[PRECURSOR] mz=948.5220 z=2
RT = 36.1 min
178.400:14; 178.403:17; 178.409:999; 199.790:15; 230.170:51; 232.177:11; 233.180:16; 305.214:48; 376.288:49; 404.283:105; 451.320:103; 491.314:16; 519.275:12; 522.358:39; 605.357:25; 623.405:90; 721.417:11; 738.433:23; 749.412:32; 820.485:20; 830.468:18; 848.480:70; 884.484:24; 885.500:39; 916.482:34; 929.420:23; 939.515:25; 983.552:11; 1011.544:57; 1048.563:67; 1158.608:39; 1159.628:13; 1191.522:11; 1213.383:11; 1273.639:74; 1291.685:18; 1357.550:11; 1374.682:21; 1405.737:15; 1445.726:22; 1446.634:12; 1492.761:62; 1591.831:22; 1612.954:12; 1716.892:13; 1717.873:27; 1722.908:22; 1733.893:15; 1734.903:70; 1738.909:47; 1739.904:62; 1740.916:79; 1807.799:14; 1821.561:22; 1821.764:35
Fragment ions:
* 404.283 = b1
* 451.320 = y1
* 623.405 = y3
* 1273.639 = b9
* 848.480 = b6
* 1048.563 = y6
* 1492.761 = y11
* 1011.544 = b7
* 376.288 = a1
* 305.214 = whole tag
* 1158.608 = b8
* 522.358 = y2
* 885.500 = y5
* 749.412 = b5
* 939.515 = p-H2O²⁺
* 605.357 = b3
* 738.433 = y4
* 1445.726 = b11
* 1374.682 = b10
* 820.485 = a6
* 1291.685 = y9
* 830.468 = b6-H2O
* 491.314 = b2
* 1405.737 = y10
* 721.417 = a5
* 983.552 = a7
Suggested sequence: [+304.2071]-VSNGSVYFDTAK[+304.2071] (99%)
Mods: a TMTpro tag on the N-terminus and a TMTpro tag on K12; Calculated monoisotopic mass: 1895.0286 Da; Precursor mass error: +0.5 ppm; Bonds covered: 10 of 11; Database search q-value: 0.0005; Peptide ends: one end was not made by the enzyme; Residues whose order the peaks leave open: G4-S5

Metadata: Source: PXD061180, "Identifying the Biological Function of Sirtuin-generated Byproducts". Sample species: Homo sapiens. The study asks whether O-acetyl-ADP-ribose, a byproduct of sirtuin deacetylation, and related metabolites bind proteins. HCT116 cell lysates were treated with water or each metabolite, heated over a temperature gradient, and the soluble proteome was quantified in one TMTpro multiplex using a proteome integral solubility (PISA) assay. The runs are basic reversed-phase fractions of that single multiplex. Sample conditions: strain: HCT116; material: cell lysate; extract: soluble fraction after 48-58 °C heat gradient; multiplexed treatments: water control, O-acetyl-ADP-ribose, ADP-ribose, nicotinamide, NAD, AMP (1 mM each). Enzymatic digestion was performed using trypsin. Note that the data were acquired on Orbitrap Fusion Lumos with HCD fragmentation.